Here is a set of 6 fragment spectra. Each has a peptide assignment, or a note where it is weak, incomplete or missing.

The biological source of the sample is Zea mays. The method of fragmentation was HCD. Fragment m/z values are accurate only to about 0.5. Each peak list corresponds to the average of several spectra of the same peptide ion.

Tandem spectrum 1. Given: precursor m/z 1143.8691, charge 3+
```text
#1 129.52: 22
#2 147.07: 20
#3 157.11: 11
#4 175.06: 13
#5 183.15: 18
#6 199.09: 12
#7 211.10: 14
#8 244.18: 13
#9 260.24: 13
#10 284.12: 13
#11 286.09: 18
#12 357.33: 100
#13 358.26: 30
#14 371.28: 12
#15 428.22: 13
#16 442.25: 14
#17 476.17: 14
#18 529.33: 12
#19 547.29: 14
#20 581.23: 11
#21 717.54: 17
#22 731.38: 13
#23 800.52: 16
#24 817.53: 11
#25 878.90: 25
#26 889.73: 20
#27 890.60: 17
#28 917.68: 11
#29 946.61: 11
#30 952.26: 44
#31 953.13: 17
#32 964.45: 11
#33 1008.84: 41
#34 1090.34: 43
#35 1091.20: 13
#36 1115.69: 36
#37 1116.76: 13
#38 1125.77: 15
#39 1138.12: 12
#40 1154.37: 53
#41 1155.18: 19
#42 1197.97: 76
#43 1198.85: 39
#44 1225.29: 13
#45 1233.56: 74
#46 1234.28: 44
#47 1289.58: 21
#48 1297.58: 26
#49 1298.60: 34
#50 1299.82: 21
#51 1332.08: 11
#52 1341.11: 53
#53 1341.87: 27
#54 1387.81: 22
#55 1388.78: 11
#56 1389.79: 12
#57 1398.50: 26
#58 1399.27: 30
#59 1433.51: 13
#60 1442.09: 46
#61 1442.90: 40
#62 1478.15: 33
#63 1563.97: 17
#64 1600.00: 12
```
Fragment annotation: [(147.07, "y_1 +K"), (260.24, "y_2 +L"), (357.33, "y_3 +P"), (717.54, "y_7"), (917.68, "y_9 +TV"), (1115.69, "y_11 +PT"), (878.90, "y_17(2+)"), (952.26, "y_18(2+) +F"), (1008.84, "y_19(2+) +I"), (1090.34, "y_20(2+) +Y"), (1154.37, "y_22(2+) +GA"), (1197.97, "y_23(2+) +S"), (1233.56, "y_24(2+) +A"), (1297.58, "y_25(2+) +Q"), (1341.11, "y_26(2+) +S"), (1398.50, "y_27(2+) +D"), (1442.09, "y_28(2+) +S"), (1478.15, "y_29(2+) +A"), (1563.97, "y_31(2+) +GD"), (175.06, "b_2 +SS"), (476.17, "b_5 +EGD"), (547.29, "b_6 +A"), (1389.79, "y_27-H2O(2+)"), (157.11, "b_2-H2O"), (286.09, "b_3-H2O"), (529.33, "b_6-H2O"), (731.38, "b_8-H2O"), (1298.60, "b_26-H2O(2+)"), (1138.12, "precursor-H2O(3+)"), (358.26, "y_3 M+1"), (1116.76, "y_11 M+1")]
First choice: SSEGDASDSQASGAYIFRPDGN[Deamidated]TPTTVSSSVPLK 0.95
Mods: deamidation on N22 | Order not fixed by the main ion series: G4-D5, G13-A14, R18-T23, P24-T25, T26-V27, S28-V31

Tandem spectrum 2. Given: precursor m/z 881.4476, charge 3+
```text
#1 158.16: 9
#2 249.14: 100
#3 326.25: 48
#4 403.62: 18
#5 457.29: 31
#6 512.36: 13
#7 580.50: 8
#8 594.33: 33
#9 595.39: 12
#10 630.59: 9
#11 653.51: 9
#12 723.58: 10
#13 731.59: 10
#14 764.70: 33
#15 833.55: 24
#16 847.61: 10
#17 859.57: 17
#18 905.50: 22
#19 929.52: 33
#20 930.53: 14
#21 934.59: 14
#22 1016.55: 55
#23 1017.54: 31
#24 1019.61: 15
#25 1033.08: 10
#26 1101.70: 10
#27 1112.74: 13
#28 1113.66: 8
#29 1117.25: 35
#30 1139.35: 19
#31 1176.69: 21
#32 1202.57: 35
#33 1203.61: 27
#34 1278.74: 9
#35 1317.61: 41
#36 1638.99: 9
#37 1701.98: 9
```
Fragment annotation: [(833.55, "y_7"), (934.59, "y_8 +T"), (1176.69, "y_11 +GQG"), (1701.98, "y_16"), (249.14, "b_2 +TF"), (905.50, "b_17(2+)"), (158.16, "y_1-NH3"), (1101.70, "y_10-H2O"), (630.59, "y_12-H2O(2+)"), (1139.35, "y_21-H2O(2+)")]
First choice: TFVPPFDHPDVITGQGTIGM[Oxidation]EIVR 0.60

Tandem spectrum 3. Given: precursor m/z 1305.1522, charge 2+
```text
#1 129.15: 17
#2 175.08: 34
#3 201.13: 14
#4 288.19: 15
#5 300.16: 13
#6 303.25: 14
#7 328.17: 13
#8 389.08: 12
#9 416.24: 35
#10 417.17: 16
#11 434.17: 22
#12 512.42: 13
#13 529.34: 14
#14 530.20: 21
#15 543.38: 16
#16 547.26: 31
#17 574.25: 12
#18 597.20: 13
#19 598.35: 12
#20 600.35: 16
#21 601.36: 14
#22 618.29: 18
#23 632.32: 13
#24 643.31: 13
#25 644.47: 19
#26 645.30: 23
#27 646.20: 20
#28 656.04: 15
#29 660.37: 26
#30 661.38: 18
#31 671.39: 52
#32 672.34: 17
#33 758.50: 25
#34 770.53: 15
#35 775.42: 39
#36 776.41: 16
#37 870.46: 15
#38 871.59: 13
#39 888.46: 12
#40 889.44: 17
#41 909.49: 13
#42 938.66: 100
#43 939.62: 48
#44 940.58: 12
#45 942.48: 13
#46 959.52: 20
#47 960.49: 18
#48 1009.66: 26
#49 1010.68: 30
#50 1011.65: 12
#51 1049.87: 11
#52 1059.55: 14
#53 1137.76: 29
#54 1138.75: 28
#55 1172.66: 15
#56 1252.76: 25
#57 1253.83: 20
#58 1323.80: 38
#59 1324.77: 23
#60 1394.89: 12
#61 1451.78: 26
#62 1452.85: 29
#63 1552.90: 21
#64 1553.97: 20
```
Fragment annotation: [(175.08, "y_1 +R"), (288.19, "y_2 +L"), (416.24, "y_4 +GA"), (529.34, "y_5 +L"), (600.35, "y_6 +A"), (671.39, "y_7 +A"), (770.53, "y_8 +V"), (938.66, "y_10 +PA"), (1009.66, "y_11 +A"), (1137.76, "y_12 +Q"), (1252.76, "y_13 +D"), (1323.80, "y_14 +A"), (1394.89, "y_15 +A"), (1451.78, "y_16 +G"), (1552.90, "y_17 +T"), (645.30, "b_5"), (758.50, "b_6 +L"), (512.42, "y_5-NH3"), (434.17, "b_4-H3PO4"), (547.26, "b_5-H3PO4"), (660.37, "b_6-H3PO4"), (775.42, "b_7-H3PO4"), (888.46, "b_8-H3PO4"), (959.52, "b_9-H3PO4"), (672.34, "y_7 M+1"), (776.41, "b_7-H3PO4 M+1"), (939.62, "y_10 M+1"), (1253.83, "y_13 M+1"), (1324.77, "y_14 M+1"), (1452.85, "y_16 M+1"), (1553.97, "y_17 M+1")]
First choice: SYS[Phospho]NLLDLATGAADQAPAVAALGALR 0.50; alternatively S[Phospho]YSNLLDLATGAADQAPAVAALGALR 0.45
The doubt is over which residue is modified.

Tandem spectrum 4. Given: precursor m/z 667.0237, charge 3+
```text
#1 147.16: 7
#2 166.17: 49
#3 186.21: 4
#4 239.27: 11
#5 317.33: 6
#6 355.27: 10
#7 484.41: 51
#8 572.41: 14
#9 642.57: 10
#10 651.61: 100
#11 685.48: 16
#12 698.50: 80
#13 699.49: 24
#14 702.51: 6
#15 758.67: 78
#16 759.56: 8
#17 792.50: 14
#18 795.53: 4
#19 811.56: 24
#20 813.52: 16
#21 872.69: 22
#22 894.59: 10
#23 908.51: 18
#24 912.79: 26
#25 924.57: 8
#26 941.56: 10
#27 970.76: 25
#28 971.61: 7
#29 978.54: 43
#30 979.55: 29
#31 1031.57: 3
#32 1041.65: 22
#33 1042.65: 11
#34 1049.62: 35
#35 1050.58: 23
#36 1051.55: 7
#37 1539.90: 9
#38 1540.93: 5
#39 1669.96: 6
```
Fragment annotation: [(166.17, "y_2(2+) +RR"), (702.51, "y_5 +LEE"), (651.61, "y_10(2+)"), (758.67, "y_12(2+) +VD"), (872.69, "y_14(2+) +ID"), (484.41, "b_4"), (698.50, "b_6 +VD"), (811.56, "b_7 +L"), (1041.65, "b_9 +TE"), (1539.90, "b_13"), (572.41, "y_4-NH3"), (685.48, "y_5-NH3"), (813.52, "y_6-NH3"), (941.56, "y_7-NH3"), (642.57, "y_10-H2O(2+)"), (239.27, "b_2-NH3"), (894.59, "b_8-H2O"), (699.49, "b_6 M+1"), (1042.65, "b_9 M+1"), (1540.93, "b_13 M+1")]
First choice: RVIDVDLTEQQLEERR 0.99
Mods: none | Order not fixed by the main ion series: R1-V2, I3-D4, V5-D6, T8-E9, L12-E13

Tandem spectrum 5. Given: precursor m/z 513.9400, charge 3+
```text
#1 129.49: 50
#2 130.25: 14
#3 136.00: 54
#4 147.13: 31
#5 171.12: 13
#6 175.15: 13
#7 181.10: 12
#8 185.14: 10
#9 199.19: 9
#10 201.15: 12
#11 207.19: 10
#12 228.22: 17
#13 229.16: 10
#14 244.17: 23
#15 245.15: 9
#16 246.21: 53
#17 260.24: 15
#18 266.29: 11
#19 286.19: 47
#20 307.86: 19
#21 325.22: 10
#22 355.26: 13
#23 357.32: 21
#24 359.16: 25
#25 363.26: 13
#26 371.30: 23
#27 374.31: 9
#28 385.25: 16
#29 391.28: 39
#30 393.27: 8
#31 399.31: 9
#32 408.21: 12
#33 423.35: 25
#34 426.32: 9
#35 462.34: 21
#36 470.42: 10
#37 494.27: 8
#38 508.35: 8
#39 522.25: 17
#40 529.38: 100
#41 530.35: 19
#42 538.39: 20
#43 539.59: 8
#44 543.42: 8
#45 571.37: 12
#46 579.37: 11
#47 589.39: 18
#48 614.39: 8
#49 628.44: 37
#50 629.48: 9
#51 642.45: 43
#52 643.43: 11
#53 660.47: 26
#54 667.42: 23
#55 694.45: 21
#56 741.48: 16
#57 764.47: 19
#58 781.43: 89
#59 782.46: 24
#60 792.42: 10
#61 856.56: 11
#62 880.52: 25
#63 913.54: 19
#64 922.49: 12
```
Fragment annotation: [(147.13, "y_1 +K"), (260.24, "y_2 +L"), (423.35, "y_3 +Y"), (538.39, "y_4 +D"), (667.42, "y_5 +E"), (781.43, "y_6 +N"), (391.28, "y_6(2+)"), (880.52, "y_7 +V"), (228.22, "b_2 +VK"), (462.34, "b_4 +AY"), (660.47, "b_6 +PT"), (642.45, "b_6-H2O"), (741.48, "b_7-H2O"), (508.35, "precursor-H2O(3+)"), (136.00, "immonium Y"), (643.43, "b_6-H2O M+1"), (782.46, "y_6 M+1")]
First choice: VKAYPTVNEDYLK 0.99
Mods: none | Order not fixed by the main ion series: V1-K2, A3-Y4, P5-T6

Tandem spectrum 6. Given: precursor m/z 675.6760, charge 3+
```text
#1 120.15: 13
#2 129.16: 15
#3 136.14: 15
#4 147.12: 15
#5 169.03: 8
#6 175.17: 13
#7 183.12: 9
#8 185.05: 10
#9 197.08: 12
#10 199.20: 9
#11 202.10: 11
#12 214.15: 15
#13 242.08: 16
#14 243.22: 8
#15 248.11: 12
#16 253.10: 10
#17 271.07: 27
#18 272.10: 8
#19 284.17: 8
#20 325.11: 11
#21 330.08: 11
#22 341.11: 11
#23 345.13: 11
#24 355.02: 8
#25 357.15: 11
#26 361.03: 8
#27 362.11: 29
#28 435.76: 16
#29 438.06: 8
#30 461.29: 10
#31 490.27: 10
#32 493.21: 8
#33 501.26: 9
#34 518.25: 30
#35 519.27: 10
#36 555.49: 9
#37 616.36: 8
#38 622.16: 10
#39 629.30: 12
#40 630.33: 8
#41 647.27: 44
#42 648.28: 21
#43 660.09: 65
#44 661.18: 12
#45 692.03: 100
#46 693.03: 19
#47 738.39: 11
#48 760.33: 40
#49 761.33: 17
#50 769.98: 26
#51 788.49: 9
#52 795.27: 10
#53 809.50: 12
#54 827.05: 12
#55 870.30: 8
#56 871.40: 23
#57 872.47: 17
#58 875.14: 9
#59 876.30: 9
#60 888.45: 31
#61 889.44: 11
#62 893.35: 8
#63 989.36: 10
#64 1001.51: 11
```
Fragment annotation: [(147.12, "y_1 +K"), (248.11, "y_2 +T"), (362.11, "y_3 +N"), (461.29, "y_4 +V"), (518.25, "y_5 +G"), (647.27, "y_6 +E"), (760.33, "y_7 +I"), (888.45, "y_8 +Q"), (1001.51, "y_9 +I"), (202.10, "b_2 +SN"), (330.08, "b_3 +Q"), (493.21, "b_4 +Y"), (622.16, "b_5 +E"), (345.13, "y_3-NH3"), (629.30, "y_6-H2O"), (870.30, "y_8-H2O"), (871.40, "y_8-NH3"), (185.05, "b_2-NH3"), (893.35, "b_8-H2O"), (501.26, "y_9(2+) or y_5-NH3"), (136.14, "immonium Y"), (519.27, "y_5 M+1"), (648.28, "y_6 M+1"), (761.33, "y_7 M+1")]
First choice: SNQYETTSLIQIEGVNTK 0.99
Mods: none | Order not fixed by the main ion series: S1-N2, T6-L9